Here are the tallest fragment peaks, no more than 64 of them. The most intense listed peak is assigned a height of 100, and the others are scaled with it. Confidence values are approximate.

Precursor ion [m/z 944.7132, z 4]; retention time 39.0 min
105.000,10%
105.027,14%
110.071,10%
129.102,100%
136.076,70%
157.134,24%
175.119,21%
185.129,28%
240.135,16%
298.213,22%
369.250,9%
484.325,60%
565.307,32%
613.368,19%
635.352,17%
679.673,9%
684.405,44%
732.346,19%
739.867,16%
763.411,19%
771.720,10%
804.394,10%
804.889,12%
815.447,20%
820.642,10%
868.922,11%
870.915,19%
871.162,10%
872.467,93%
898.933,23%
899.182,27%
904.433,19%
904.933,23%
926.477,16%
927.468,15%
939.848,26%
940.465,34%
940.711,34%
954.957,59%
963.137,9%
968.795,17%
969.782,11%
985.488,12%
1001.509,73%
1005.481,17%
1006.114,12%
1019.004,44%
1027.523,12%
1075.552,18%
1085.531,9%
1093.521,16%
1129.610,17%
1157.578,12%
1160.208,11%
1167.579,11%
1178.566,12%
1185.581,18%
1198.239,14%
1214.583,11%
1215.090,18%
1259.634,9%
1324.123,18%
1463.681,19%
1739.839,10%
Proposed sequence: ALLAEHQYTSAYDYLKTAEEGYEKEGMAEPLVR - 99%
Error: +4.0 ppm
Share of listed intensity explained: 69%
Bonds covered: 26 of 32
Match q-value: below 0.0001
Protein: Tetratricopeptide TPR_2 repeat protein (Amuc_1716, B2UMH8)
Species: Akkermansia muciniphila
Fragment matches: 110.071 = immonium H, 136.076 = immonium Y, 157.134 = a2, 175.119 = y1, 185.129 = b2, 298.213 = b3, 369.250 = b4, 484.325 = y4, 565.307 = y10^2, 613.368 = y5, 635.352 = b6, 679.673 = y18^3, 684.405 = y6, 732.346 = b13^2, 739.867 = y13^2, 763.411 = b7, 771.720 = y20^3, 804.394 = y14^2, 804.889 = y14^2 13C, 815.447 = y7, 868.922 = y15^2, 872.467 = y8, 904.433 = y16^2, 904.933 = y16^2 13C, 926.477 = b8, 954.957 = y17^2, 968.795 = b25^3, 1001.509 = y9, 1019.004 = y18^2, 1027.523 = b9, 1075.552 = y19^2, 1093.521 = y28^3, 1129.610 = y10, 1160.208 = y30^3, 1167.579 = b11-18, 1185.581 = b11, 1214.583 = y21^2, 1215.090 = y21^2 13C, 1324.123 = b23^2, 1463.681 = b13, 1739.839 = b15

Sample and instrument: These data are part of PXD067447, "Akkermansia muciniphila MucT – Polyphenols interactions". The sample under study is from Akkermansia muciniphila ATCC BAA-835. Experimental condition: strain: MucT (ATCC BAA-835); material: cells; medium: basal medium; treatment: vehicle control; time: 12 h. Peptides were produced with trypsin as the protease. For these measurements the instrument was Orbitrap Exploris 480 and fragmentation was done by HCD.